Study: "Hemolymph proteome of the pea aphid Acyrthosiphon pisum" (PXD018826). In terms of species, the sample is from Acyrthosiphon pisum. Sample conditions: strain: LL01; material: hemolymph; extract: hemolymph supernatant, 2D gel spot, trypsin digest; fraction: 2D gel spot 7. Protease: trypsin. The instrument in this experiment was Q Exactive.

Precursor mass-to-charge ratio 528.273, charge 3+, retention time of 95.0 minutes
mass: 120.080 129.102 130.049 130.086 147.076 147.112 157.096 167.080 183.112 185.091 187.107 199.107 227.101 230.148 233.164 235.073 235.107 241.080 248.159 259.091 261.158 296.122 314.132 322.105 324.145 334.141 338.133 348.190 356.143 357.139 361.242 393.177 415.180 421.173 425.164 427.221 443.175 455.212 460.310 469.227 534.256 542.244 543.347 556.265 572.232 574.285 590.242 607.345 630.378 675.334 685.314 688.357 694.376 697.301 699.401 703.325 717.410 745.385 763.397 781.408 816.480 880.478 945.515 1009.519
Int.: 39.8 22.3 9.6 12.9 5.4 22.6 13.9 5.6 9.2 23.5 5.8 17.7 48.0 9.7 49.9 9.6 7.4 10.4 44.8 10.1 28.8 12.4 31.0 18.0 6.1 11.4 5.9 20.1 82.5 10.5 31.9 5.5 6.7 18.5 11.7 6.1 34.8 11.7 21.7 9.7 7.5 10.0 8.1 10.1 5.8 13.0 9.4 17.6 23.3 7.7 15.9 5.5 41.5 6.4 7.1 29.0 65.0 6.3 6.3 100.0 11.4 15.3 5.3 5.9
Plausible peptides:
  IFSPEEVSSM[Oxidation]VLTK (0.99)
Modifications: oxidation on M10
Monoisotopic mass: 1581.7960 Da
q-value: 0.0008
Protein: Heat shock 70 kDa protein cognate 4 (A0A8R2A6W2)
Species: Acyrthosiphon pisum
Order not fixed by the main ion series: I1-F2, P4-E5
Fragment annotation: imm F (120.080); y1-H2O (129.102); y1-NH3 (130.086); y1 (147.112); int SP-CO (157.096); int SP-H2O (167.080); int SP (185.091); int VS (187.107); int PE-CO (199.107); int PE (227.101); y2-H2O (230.148); a2 (233.164); int SM[Oxidation] (235.073); int FS (235.107); int EE-H2O (241.080); y2 (248.159); int EE (259.091); b2 (261.158); int SPE-H2O (296.122); int SPE (314.132); int SSM[Oxidation] (322.105); int SM[Oxidation]V (334.141); int PEE-H2O (338.133); b3 (348.190); int PEE (356.143); y3 (361.242); int VSSM[Oxidation] (421.173); int SPEE (443.175); int PEEV (455.212); y4 (460.310); int PEEVS (542.244); y5-CH4SO (543.347); b5 (574.285); y5 (607.345); y6-CH4SO (630.378); a6 (675.334); b6-H2O (685.314); y6 (694.376); b6 (703.325); y7-CH4SO (717.410); y7-H2O (763.397); y7 (781.408); y8-CH4SO (816.480); y8 (880.478); y9-CH4SO (945.515); y9 (1009.519)